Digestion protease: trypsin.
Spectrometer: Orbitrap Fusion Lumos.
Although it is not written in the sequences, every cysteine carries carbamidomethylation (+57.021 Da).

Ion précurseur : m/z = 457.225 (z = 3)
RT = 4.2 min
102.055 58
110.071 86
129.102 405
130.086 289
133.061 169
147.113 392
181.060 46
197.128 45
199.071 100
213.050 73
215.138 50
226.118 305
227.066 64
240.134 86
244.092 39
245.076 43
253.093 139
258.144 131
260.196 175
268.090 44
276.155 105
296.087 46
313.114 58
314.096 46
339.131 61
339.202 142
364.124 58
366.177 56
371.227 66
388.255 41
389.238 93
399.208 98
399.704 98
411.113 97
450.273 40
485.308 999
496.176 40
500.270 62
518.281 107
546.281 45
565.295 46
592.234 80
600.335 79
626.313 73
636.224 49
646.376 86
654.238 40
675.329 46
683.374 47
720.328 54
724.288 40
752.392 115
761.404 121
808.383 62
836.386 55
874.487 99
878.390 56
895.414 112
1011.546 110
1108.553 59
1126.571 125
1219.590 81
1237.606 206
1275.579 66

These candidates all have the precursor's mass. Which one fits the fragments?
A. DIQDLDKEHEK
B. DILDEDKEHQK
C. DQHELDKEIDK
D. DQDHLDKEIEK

Answer: D

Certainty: very high, 99%
Annotation: 102.055 imm(E) | 110.071 imm(H) | 129.102 y(1)-18 | 130.086 y(1)-17 | 147.113 y(1) | 227.066 b(2)-17 | 244.092 b(2) | 258.144 y(2)-18 | 276.155 y(2) | 366.177 int DHL | 371.227 y(3)-18 | 389.238 y(3) | 496.176 b(4) | 500.270 y(4)-18 | 518.281 y(4) | 592.234 b(5)-17 | 646.376 y(5) | 724.288 b(6) | 761.404 y(6) | 874.487 y(7) | 1011.546 y(8) | 1108.553 y(9)-18 | 1126.571 y(9) | 1237.606 y(10)-17